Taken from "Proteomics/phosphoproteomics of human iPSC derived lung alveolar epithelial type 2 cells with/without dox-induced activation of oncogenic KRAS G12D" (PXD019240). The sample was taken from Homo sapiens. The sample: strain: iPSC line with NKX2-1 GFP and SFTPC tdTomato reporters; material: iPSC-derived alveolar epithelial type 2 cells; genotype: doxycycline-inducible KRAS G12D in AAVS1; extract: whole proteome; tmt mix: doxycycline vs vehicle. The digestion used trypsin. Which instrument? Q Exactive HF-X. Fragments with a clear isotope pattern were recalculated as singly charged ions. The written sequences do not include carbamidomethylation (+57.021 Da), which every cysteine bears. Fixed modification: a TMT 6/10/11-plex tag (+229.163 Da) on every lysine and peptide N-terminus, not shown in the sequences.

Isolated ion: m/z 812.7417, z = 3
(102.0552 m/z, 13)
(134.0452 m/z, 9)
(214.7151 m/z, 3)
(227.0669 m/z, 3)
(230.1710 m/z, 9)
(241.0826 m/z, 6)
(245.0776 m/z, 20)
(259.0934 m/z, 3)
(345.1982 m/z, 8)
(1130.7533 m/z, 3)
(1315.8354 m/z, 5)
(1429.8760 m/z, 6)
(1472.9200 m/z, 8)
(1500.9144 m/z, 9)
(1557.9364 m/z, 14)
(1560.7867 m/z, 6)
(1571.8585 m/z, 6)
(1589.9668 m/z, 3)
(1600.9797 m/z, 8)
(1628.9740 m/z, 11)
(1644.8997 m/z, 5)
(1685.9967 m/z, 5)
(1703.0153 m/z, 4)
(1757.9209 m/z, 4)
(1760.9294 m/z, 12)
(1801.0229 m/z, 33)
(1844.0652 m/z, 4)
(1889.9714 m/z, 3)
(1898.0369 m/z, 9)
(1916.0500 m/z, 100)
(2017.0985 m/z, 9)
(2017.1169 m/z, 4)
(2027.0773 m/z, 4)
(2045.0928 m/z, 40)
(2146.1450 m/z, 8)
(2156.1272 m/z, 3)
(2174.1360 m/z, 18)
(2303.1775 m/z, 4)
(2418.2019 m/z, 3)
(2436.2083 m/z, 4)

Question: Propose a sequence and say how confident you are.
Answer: N[Deamidated]AKKGQGGAGAGDDEEED
Posterior probability: 0.99

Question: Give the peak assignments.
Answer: imm E 102.0552, y1 134.0452, intact tag 230.1710, internal EE-H2O 241.0826, y2-H2O 245.0776, internal EE 259.0934, b1 345.1982, b4 1130.7533, b6 1315.8354, b8 1429.8760, a9 1472.9200, b9 1500.9144, b10 1557.9364, a11 1600.9797, b11 1628.9740, b12 1685.9967, b13 1801.0229, b14-H2O 1898.0369, b14 1916.0500, a15 2017.0985, b15-H2O 2027.0773, b15 2045.0928, a16 2146.1450, b16-H2O 2156.1272, b16 2174.1360, b17 2303.1775, precursor 2436.2083

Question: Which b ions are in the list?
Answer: b1, b4, b6, b8, b9, b10, b11, b12, b13, b14, b15, b16 and b17.

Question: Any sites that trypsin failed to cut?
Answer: Yes, 2: after K3 and K4.

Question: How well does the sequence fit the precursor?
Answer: Computed m/z 812.7413, giving +0.5 ppm error.

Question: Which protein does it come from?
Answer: Small ribosomal subunit protein uS4 (RPS9, P46781), residues 177 to 194.